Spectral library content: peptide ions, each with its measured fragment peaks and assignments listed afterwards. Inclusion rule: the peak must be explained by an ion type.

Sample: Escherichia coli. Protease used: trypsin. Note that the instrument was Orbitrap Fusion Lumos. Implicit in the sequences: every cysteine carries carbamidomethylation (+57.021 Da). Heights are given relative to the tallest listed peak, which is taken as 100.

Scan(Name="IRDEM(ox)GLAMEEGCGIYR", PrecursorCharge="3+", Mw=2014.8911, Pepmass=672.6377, MZ=np.array([1185.502, 1114.464, 1033.479, 983.423, 965.412, 902.440, 874.443, 854.382, 838.442, 831.403, 803.407, 725.339, 718.319, 668.318, 508.288, 338.182, 175.119]), intensity=np.array([28, 33, 23, 68, 19, 100, 22, 66, 17, 43, 15, 97, 60, 24, 39, 20, 21]), ann=["y10", "y9", "b9", "y8", "y8-18", "b8", "a8", "y7", "b8-64", "b7", "a7", "y6", "b6", "y5", "y4", "y2", "y1"])
Assignment confidence: 0.99

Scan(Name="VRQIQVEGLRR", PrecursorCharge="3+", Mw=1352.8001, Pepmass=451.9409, MZ=np.array([853.490, 625.378, 619.860, 619.360, 613.341, 590.351, 549.822, 541.309, 501.325, 497.319, 484.298, 446.266, 313.192, 251.166, 239.150, 175.119]), intensity=np.array([20, 44, 26, 24, 28, 22, 60, 19, 22, 50, 29, 49, 29, 100, 20, 92]), ann=["b7", "b5", "y10-17^2+ isotope", "y10-17^2+", "y5-17", "b10^2+", "y9^2+", "y9-17^2+", "y4", "b4", "y4-17", "parent-17^3+", "b5^2+", "y4^2+", "b2-17", "y1"])
Assignment confidence: 0.99

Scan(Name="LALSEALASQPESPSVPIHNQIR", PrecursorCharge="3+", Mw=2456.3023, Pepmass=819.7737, MZ=np.array([1473.778, 1376.730, 1247.685, 1160.654, 976.567, 877.501, 844.939, 792.419, 737.896, 737.393, 667.363, 624.347, 597.287, 585.324, 580.831, 567.314, 530.306, 439.253, 401.203, 314.135, 288.119, 272.161, 256.166, 227.103, 185.128, 175.119, 157.133]), intensity=np.array([55, 8, 18, 53, 10, 100, 8, 12, 33, 32, 12, 11, 8, 12, 10, 11, 8, 7, 12, 21, 13, 7, 8, 12, 31, 10, 14]), ann=["y13", "y12", "y11", "y10", "y8", "y7", "y15^2+", "y14-18^2+", "y13^2+ isotope", "y13^2+", "y5", "y11^2+", "internal-PESPSV", "b6", "y10^2+", "b6-18", "y4", "y7^2+", "internal-ALSE", "internal-PES", "internal-SEA", "internal-ALS", "internal-ALA", "internal-PE", "b2", "y1", "a2"])
Assignment confidence: 0.99